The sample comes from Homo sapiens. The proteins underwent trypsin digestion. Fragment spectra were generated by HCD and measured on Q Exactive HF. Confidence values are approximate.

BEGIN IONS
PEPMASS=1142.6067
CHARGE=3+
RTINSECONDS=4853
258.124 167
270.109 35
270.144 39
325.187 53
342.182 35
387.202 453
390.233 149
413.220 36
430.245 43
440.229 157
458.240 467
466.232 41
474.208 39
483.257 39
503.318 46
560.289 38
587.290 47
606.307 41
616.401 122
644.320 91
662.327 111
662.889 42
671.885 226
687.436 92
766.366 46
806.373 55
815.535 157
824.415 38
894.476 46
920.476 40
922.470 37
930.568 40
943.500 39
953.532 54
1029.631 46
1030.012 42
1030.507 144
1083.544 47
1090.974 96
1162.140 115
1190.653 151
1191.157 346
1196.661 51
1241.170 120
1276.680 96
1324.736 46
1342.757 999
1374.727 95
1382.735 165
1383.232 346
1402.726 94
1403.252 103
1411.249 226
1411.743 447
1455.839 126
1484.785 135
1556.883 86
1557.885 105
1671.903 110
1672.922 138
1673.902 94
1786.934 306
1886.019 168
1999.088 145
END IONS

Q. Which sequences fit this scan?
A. SIWAFGPDATGPNILVDDTLPSEVDKALLGSVK, firm, 99%

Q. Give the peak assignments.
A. {"internal WA": 258.124, "internal GPD": 270.109, "internal PNI": 325.187, "b3": 387.202, "y4": 390.233, "a4": 430.245, "b4-H2O": 440.229, "b4": 458.240, "y5": 503.318, "b5-H2O": 587.290, "y6": 616.401, "b6-H2O": 644.320, "b6": 662.327, "y13^2+": 671.885, "y7": 687.436, "y8": 815.535, "y9": 930.568, "y18^2+": 943.500, "y10": 1029.631, "y22^2+": 1162.140, "y23^2+": 1190.653, "y23^2+ isotope": 1191.157, "y24^2+": 1241.170, "y25^2+": 1276.680, "y13-H2O": 1324.736, "y13": 1342.757, "y27^2+": 1382.735, "y27^2+ isotope": 1383.232, "y28-NH3^2+": 1402.726, "y28^2+": 1411.249, "y28^2+ isotope": 1411.743, "y14": 1455.839, "y29^2+": 1484.785, "y15": 1556.883, "y15 isotope": 1557.885, "y16": 1671.903, "y17": 1786.934, "y18": 1886.019, "y19": 1999.088}

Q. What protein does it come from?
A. 116 kDa U5 small nuclear ribonucleoprotein component (EFTUD2, Q15029), residues 731 to 763.

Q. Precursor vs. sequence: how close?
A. The calculated m/z is 1142.5995, so the error is +6.3 ppm.